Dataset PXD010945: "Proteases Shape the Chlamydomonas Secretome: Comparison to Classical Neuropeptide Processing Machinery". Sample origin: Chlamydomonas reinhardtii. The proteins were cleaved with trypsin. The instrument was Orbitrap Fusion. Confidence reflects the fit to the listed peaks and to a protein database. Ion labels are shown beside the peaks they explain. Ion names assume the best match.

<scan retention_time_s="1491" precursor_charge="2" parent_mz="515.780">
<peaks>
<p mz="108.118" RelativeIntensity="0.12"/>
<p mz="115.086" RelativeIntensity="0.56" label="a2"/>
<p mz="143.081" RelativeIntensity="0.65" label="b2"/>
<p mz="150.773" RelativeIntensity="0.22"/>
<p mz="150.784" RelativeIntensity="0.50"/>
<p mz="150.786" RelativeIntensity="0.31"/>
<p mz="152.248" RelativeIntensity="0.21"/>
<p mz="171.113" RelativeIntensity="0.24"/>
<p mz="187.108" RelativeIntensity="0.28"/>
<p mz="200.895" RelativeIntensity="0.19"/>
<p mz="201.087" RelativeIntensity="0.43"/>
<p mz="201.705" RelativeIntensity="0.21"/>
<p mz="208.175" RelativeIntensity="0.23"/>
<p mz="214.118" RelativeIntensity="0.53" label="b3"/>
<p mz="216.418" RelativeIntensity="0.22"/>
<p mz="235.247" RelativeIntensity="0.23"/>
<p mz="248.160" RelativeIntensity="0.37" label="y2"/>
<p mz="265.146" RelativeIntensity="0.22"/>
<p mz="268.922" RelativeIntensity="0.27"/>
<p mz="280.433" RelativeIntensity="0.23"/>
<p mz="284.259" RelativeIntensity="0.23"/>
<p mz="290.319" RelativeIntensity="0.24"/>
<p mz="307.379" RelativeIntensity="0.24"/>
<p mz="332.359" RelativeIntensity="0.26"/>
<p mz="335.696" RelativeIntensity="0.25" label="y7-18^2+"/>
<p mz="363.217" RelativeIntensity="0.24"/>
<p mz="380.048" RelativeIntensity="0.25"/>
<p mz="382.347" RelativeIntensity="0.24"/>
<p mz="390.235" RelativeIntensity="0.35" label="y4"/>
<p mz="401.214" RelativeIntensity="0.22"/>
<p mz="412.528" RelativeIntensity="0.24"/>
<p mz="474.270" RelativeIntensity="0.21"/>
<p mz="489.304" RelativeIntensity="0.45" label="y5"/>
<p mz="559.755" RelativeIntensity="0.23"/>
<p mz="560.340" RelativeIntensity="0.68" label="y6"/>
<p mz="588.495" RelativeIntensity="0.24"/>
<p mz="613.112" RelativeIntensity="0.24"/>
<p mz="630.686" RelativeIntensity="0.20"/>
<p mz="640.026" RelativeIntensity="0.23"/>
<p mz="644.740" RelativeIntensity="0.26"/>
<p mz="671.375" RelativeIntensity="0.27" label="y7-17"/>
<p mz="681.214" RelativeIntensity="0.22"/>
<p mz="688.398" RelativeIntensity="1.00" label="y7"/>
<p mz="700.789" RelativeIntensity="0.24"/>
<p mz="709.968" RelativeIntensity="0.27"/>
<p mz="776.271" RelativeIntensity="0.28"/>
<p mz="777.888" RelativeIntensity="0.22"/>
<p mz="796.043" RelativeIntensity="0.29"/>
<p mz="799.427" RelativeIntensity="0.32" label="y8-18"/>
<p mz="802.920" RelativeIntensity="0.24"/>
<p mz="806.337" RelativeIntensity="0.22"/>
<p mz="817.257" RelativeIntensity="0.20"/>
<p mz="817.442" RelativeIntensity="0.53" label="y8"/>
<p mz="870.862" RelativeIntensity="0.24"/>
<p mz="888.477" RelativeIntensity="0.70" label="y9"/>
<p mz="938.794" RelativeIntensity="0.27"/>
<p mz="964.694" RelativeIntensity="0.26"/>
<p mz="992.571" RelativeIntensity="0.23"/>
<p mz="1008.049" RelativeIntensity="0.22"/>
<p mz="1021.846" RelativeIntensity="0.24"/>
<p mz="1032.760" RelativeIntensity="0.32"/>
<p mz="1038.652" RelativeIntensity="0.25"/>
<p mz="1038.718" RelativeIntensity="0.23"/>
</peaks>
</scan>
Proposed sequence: AAAEQAVAATK
Conf.: 99%
Modifications: none; Theoretical neutral mass: 1029.5455 Da; Matched intensity: 35%; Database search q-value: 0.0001; Protein: Uncharacterized protein (CHLRE_06g249750v5, A0A2K3DLW7); Protein positions: 342-352; Taxon: Chlamydomonas reinhardtii; Precursor neutral mass: 1029.545 Da; Order taken from the database: T10-K11